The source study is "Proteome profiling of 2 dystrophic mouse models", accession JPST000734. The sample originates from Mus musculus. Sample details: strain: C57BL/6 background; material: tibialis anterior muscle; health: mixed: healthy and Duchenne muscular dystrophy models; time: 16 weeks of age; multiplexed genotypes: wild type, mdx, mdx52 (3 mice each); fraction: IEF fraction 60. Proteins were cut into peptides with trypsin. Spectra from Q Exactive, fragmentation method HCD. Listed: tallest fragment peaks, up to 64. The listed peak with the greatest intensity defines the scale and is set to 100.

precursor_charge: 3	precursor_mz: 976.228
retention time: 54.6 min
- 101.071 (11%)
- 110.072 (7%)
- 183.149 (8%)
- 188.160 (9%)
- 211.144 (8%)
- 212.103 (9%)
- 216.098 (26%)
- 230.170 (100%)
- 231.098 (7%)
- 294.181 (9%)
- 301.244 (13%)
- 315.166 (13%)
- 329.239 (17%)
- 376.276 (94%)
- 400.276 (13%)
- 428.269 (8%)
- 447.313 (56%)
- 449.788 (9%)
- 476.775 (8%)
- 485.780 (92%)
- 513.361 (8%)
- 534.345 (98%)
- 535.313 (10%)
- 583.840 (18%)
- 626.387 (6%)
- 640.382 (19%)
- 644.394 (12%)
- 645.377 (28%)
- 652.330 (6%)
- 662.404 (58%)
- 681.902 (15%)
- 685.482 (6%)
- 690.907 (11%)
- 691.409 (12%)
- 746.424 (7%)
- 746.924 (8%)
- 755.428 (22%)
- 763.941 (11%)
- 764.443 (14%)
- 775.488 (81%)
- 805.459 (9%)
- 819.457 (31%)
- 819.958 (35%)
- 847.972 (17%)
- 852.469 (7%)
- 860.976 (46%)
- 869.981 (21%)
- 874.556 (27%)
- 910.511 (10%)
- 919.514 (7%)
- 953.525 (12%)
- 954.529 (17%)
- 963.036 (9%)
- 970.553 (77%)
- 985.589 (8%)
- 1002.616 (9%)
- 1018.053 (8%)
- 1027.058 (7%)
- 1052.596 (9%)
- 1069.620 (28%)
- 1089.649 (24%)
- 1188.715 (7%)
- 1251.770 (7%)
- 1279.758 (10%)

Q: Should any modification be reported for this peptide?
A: Yes. What should be reported: a TMT 6/10/11-plex tag on the N-terminus and a TMT 6/10/11-plex tag on K23.

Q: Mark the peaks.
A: y(1) +K[TMT6plex] = 376.276, y(2) +A = 447.313, y(3) +S = 534.345, y(4) +Q = 662.404, y(5) +L = 775.488, y(6) +V = 874.556, y(7) +Q = 1002.616, y(8) +S = 1089.649, y(9) +V = 1188.715, b(1) +[TMT6plex]-V = 329.239, b(2) +A = 400.276, b(3) +L = 513.361, b(6) 2+ +RGE = 428.269, b(7) +D = 970.553, b(7) 2+ = 485.780, b(8) +V = 1069.620, b(8) 2+ = 535.313, b(9) 2+ +P = 583.840, b(10) +L = 1279.758, b(10) 2+ = 640.382, b(11) 2+ +T = 690.907, b(12) 2+ +E = 755.428, b(13) 2+ +Q = 819.457, b(14) 2+ +T = 869.981, b(15) 2+ +V = 919.514, b(16) 2+ +S = 963.036, b(17) 2+ +Q = 1027.058, y(4)-H2O = 644.394, y(7)-NH3 = 985.589, b(7)-NH3 = 953.525, b(7)-H2O 2+ = 476.775, b(8)-NH3 = 1052.596, b(11)-H2O 2+ = 681.902, b(12)-H2O 2+ = 746.424, b(14)-H2O 2+ = 860.976, b(15)-H2O 2+ = 910.511, b(17)-H2O 2+ = 1018.053, a(1) = 301.244, a(10) = 1251.770, internal PL-CO = 183.149, internal PL = 211.144, internal SQ = 216.098, internal TE = 231.098, internal VSQ = 315.166, Q immonium = 101.071, tag ion = 230.170, b(11) 2+ M+1 = 691.409, b(12)-H2O 2+ M+1 = 746.924, b(13) 2+ M+1 = 819.958

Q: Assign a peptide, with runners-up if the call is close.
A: [TMT6plex]-VALRGEDVPLTEQTVSQVLQSAK[TMT6plex]
ID confidence: 99%

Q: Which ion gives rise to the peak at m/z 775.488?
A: Ion: y(5). m/z: 775.488. Corresponds to the last 5 residues (LQSAK), charge 1+.

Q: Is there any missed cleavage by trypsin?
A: Missed cleavages: 1; C-terminal to R4.

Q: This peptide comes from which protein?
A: Coatomer subunit zeta-1 (Copz1, P61924), residues 146 to 168.